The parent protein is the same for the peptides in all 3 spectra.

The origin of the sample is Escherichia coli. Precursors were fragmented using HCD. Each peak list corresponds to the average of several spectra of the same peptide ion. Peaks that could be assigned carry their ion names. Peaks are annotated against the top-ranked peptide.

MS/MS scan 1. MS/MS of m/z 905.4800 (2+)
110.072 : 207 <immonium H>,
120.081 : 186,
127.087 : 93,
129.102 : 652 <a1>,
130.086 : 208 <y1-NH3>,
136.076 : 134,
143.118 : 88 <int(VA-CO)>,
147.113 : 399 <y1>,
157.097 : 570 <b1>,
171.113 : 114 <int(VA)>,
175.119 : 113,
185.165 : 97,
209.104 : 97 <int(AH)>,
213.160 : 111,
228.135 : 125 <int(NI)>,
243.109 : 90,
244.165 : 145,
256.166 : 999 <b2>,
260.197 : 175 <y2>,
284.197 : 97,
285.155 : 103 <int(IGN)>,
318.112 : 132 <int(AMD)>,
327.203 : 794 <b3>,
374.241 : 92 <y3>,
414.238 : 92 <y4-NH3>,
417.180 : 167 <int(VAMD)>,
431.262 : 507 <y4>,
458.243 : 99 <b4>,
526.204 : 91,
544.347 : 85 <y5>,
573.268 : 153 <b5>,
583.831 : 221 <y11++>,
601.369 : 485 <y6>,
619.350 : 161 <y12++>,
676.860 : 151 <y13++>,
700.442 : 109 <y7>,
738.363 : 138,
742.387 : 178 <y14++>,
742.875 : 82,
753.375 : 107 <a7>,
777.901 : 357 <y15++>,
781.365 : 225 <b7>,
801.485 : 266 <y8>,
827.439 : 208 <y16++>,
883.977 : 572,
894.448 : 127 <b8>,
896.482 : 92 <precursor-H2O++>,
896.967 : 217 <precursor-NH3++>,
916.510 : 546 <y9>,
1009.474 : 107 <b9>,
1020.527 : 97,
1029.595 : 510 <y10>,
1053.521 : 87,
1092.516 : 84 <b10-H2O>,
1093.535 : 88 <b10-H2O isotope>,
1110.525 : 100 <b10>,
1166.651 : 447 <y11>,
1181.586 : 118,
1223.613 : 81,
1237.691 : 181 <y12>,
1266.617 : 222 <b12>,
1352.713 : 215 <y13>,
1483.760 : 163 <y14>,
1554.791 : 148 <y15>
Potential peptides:
1) [Carbamyl]-LVAMDAHIDTVGIGNIK 99%

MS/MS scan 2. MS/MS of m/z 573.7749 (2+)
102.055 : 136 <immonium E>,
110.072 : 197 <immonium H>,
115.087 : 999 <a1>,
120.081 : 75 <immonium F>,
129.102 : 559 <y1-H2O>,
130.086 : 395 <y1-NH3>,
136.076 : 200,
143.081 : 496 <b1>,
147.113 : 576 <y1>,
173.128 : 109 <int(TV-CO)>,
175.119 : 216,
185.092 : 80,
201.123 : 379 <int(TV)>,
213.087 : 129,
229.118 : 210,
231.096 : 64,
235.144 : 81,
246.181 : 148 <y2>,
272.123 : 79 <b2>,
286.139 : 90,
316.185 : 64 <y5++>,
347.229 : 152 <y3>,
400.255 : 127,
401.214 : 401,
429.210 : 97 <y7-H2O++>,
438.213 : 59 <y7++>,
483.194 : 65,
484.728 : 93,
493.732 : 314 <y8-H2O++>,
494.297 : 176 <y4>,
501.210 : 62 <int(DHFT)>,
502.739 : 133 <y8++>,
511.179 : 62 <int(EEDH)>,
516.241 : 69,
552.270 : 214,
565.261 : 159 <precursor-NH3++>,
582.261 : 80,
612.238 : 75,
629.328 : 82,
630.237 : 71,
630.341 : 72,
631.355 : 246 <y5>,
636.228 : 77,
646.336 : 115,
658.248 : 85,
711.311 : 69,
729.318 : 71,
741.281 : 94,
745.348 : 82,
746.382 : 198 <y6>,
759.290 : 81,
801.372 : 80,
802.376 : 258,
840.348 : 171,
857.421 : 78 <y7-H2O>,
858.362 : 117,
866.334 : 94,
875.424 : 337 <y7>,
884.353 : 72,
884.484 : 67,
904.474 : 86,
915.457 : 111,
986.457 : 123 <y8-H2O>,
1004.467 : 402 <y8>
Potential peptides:
1) [Carbamyl]-VEEDHFTVK 99%

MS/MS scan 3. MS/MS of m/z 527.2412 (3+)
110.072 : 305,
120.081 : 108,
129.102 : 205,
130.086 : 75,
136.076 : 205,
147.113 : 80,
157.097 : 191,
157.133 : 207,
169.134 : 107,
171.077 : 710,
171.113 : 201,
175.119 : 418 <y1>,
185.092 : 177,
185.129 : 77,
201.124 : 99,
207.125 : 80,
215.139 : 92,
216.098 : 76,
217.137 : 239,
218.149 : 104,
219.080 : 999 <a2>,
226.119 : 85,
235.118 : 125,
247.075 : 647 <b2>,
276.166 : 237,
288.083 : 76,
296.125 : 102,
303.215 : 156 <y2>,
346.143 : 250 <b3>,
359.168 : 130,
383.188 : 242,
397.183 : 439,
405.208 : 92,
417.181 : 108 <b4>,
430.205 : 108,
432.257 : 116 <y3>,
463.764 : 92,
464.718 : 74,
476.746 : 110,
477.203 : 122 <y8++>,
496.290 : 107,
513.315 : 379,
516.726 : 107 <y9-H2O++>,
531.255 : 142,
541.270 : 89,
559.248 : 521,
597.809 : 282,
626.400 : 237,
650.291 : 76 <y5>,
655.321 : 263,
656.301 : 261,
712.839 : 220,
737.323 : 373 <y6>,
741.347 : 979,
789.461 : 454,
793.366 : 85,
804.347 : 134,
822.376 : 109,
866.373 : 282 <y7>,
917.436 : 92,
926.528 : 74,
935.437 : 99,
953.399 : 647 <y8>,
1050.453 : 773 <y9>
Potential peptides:
1) DMVAIPSESCDEKR 99%

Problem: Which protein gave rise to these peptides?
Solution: Uncharacterized protein YgeY (ygeY, P65807).

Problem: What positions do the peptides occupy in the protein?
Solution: DMVAIPSESCDEKR (27-40), LVAMDAHIDTVGIGNIK (75-91), VEEDHFTVK (318-326).

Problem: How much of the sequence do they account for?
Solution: Sequence coverage is 10% (40 of 403 residues).